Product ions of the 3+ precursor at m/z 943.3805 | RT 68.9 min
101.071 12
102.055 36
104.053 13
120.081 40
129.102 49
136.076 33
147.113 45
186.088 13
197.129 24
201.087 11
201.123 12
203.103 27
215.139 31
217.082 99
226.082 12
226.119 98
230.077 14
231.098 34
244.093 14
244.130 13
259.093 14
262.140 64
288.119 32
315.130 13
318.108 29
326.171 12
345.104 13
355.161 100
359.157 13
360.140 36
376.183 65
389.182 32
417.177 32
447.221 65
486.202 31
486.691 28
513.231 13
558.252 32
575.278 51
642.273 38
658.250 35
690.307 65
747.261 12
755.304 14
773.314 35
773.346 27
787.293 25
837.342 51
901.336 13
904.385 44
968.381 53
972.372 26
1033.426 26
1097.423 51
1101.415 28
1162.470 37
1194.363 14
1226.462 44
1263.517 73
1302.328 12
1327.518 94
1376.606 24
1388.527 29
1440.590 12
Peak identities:
147.11 → y1 +K
262.14 → y2 +D
376.18 → y3 +N
447.22 → y4 +A
575.28 → y5 +Q
690.31 → y6 +D
837.34 → y7 +M[Oxidation]
968.38 → y8 +M
1097.42 → y9 +E
1226.46 → y10 +E
1327.52 → y11 +T
1440.59 → y12 +I
217.08 → b2 +TD
288.12 → b3 +A
513.23 → b5 +PQ
642.27 → b6 +E
773.31 → b7 +M
1388.53 → b13
129.10 → y1-H2O
244.13 → y2-H2O
359.16 → y3-NH3
558.25 → y5-NH3
773.35 → y7-CH4SO
904.39 → y8-CH4SO
1033.43 → y9-CH4SO
1162.47 → y10-CH4SO
1263.52 → y11-CH4SO
1376.61 → y12-CH4SO
755.30 → b7-H2O
186.09 → int(NA)
197.13 → int(IT-H2O)
201.09 → int(AE)
203.10 → int(TE-CO)
215.14 → int(IT)
226.08 → int(EN-H2O)
226.12 → int(PQ)
230.08 → int(ND)
231.10 → int(TE)
244.09 → int(EN)
259.09 → int(EE)
315.13 → int(ENA)
355.16 → int(PQE)
360.14 → int(TEE)
486.20 → int(PQEM)
658.25 → int(PQEMGD)
101.07 → Q immonium
102.06 → E immonium
104.05 → M immonium
Call: TDAPQEMGDENAEITEEMM[Oxidation]DQANDK (fairly high, 95%)
Modifications: oxidation on M19; Formula: C110H174N30O51S3; Theoretical neutral mass: 2827.1106 Da; Source protein: Hsc70-interacting protein (ST13, P50502); Protein's organism: Homo sapiens

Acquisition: Species sampled: Homo sapiens. The study maps site-specific nuclear protein phosphorylation in resting T lymphocytes and in T lymphocytes stimulated with IL-2 for five minutes. SILAC labelling mixes both states in every run, and phosphopeptides were enriched with TiO2. The experiment was done in three biological replicates, each fractionated into several runs. Acquired with HCD fragmentation.